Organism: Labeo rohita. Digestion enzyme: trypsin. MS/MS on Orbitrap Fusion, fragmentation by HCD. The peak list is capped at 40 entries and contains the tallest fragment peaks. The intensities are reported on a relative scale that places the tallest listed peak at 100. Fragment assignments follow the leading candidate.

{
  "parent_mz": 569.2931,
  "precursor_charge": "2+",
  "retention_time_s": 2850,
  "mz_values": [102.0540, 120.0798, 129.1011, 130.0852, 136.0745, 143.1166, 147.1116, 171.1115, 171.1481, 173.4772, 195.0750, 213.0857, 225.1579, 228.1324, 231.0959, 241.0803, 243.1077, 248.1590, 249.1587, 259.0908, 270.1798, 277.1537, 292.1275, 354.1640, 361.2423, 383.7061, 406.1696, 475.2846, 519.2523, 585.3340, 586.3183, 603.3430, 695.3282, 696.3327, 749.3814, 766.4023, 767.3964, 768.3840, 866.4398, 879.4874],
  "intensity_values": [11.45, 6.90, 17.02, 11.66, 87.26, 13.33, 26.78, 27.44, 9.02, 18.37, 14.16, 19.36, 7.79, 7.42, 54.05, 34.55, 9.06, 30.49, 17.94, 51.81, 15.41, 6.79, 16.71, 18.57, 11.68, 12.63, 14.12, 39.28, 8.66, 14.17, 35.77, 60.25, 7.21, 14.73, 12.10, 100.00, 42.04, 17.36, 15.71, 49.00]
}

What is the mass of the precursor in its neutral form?
In daltons, 1136.572, from (m/z − 1.00728) × 2.

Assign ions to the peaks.
y1 (147.1116); y2 (248.1590); y3 (361.2423); y4 (475.2846); y5 (603.3430); y6 (766.4023); y6^2 (383.7061); y7 (879.4874); b2 (259.0908); y1-18 (129.1011); y1-17 (130.0852); y5-18 (585.3340); y5-17 (586.3183); y6-17 (749.3814); b2-18 (241.0803); b3-18 (354.1640); a1 (102.0540); a2 (231.0959); int(NL) (228.1324); int(QN) (243.1077); int(LY-28) (249.1587); int(LY) (277.1537); int(YQ) (292.1275); int(YQN) (406.1696); int(LYQN) (519.2523); Imm-Y (136.0745)

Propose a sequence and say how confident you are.
* EELYQNLTK, probability 99%

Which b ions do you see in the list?
b2.

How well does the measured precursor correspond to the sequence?
Calculated m/z 569.2930 implies an error of +0.3 ppm.

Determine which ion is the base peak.
The peak at m/z 766.4023 is assigned to y6, which represents the last 6 residues (YQNLTK), charge 1+.